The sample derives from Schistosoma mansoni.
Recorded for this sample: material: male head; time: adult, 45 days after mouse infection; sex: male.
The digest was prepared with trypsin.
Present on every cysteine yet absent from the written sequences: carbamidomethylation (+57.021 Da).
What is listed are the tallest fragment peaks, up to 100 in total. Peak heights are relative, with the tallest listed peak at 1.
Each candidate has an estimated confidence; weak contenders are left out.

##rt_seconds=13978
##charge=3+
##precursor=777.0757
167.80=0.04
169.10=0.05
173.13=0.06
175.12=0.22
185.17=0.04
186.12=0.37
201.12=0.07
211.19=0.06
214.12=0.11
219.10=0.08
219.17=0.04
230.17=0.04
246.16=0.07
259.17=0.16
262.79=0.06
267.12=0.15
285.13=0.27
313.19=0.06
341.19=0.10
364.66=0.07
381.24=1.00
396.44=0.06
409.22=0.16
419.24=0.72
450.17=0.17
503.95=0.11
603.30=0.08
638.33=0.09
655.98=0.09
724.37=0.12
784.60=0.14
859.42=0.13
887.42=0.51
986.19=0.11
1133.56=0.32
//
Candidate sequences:
1. NVVSGGAAGALSLVFVYSLDYAR (probable)
PTMs: none
Formula: C106H165N27O32
Calculated monoisotopic mass: 2328.2114 Da
Mass error: -2.6 ppm
Intensity explained: 33%
Order not fixed by the main ion series: N1-V2, S4-V14, F15-V16, S18-D20
Peak annotations: 175.12 y1+, 246.16 y2+, 409.22 y3+, 724.37 y6+, 887.42 y7+, 1133.56 y9+, 214.12 b2+, 313.19 b3+, 186.12 a2+